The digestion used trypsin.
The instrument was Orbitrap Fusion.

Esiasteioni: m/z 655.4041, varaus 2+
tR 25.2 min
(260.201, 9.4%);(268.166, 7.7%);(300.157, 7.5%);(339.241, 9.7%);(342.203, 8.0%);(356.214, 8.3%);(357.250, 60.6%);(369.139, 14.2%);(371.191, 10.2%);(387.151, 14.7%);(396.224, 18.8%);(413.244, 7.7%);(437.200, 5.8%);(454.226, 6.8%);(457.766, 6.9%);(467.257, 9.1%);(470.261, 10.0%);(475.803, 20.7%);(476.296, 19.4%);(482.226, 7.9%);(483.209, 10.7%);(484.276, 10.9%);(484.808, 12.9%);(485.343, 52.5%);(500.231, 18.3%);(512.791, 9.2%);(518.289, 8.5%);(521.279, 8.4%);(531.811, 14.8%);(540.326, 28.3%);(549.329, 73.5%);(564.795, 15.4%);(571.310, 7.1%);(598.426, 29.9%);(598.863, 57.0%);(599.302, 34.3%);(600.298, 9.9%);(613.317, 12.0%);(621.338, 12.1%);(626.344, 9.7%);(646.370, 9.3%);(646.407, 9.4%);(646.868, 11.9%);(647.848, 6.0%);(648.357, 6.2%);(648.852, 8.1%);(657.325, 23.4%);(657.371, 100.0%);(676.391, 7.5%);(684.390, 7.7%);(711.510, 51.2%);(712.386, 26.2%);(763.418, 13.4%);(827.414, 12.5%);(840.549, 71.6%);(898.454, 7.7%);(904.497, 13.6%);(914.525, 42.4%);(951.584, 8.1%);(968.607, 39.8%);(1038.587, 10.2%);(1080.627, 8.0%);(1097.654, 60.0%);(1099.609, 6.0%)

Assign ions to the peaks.
y3+ (357.250) | y4+ (485.343) | y5+ (598.426) | y6+ (711.510) | y7+ (840.549) | y8+ (968.607) | y8++ (484.808) | y9+ (1097.654) | y9++ (549.329) | y10++ (598.863) | b3+ (342.203) | b4+ (470.261) | b5+ (599.302) | b6+ (712.386) | y8-NH3+ (951.584) | y8-H2O++ (475.803) | y8-NH3++ (476.296) | y9-NH3+ (1080.627) | y9-H2O++ (540.326) | a5+ (571.310) | a6+ (684.390) | precursor-H2O++ (646.407) | int EII (356.214) | int EQE-H2O (369.139) | int QEI (371.191) | int EQE (387.151) | int QEII (484.276) | int EQEI (500.231)

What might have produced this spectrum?
IVEQEIIKPLK
ID confidence: 99%

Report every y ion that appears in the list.
y3, y4, y5, y6, y7, y8, y9 and y10.